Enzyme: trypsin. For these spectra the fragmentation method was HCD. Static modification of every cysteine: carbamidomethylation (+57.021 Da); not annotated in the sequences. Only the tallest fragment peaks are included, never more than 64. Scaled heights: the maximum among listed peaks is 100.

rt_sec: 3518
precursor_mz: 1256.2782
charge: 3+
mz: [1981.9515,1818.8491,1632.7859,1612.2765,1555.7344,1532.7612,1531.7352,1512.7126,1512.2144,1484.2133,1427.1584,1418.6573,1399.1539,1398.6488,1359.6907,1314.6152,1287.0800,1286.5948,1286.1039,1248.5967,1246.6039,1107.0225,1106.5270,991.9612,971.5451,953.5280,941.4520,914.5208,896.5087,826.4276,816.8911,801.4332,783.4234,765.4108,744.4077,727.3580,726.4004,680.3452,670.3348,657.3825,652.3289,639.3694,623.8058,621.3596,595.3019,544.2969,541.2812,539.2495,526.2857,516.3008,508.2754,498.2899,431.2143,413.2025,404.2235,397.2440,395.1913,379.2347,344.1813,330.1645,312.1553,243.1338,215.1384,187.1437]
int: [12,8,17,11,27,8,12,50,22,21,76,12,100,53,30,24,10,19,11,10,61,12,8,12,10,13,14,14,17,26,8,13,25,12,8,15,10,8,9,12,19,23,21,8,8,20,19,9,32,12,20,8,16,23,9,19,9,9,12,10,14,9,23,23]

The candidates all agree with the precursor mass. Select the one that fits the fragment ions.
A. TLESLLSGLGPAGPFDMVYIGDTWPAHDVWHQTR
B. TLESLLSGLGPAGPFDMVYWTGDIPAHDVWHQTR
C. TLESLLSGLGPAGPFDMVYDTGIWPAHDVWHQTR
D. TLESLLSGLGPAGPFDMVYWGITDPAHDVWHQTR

B
Compare the matched b and y ions: 26 for A, 31 for B, 26 for C and 28 for D.

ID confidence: almost certain, 99%
Fragment ions: 187.1437 [a2], 215.1384 [b2], 243.1338 [internal LE], 312.1553 [internal LES-18], 330.1645 [internal LES], 344.1813 [b3], 404.2235 [y3], 413.2025 [b4-18], 431.2143 [b4], 516.3008 [a5], 526.2857 [b5-18], 541.2812 [y4], 544.2969 [b5], 623.8058 [y10^2], 639.3694 [b6-18], 657.3825 [b6], 680.3452 [y11^2], 726.4004 [b7-18], 727.3580 [y5], 744.4077 [b7], 783.4234 [b8-18], 801.4332 [b8], 816.8911 [y14^2], 826.4276 [y6], 896.5087 [b9-18], 914.5208 [b9], 941.4520 [y7], 953.5280 [b10-18], 971.5451 [b10], 1106.5270 [y18^2], 1107.0225 [y18^2+i], 1246.6039 [y10], 1286.1039 [y21^2], 1286.5948 [y21^2+i], 1314.6152 [y22^2], 1359.6907 [y11], 1398.6488 [y24^2], 1399.1539 [y24^2+i], 1418.6573 [y25-17^2], 1427.1584 [y25^2], 1512.2144 [y27^2], 1512.7126 [y27^2+i], 1531.7352 [y13], 1555.7344 [y28^2], 1612.2765 [y29^2], 1632.7859 [y14], 1818.8491 [y15], 1981.9515 [y16]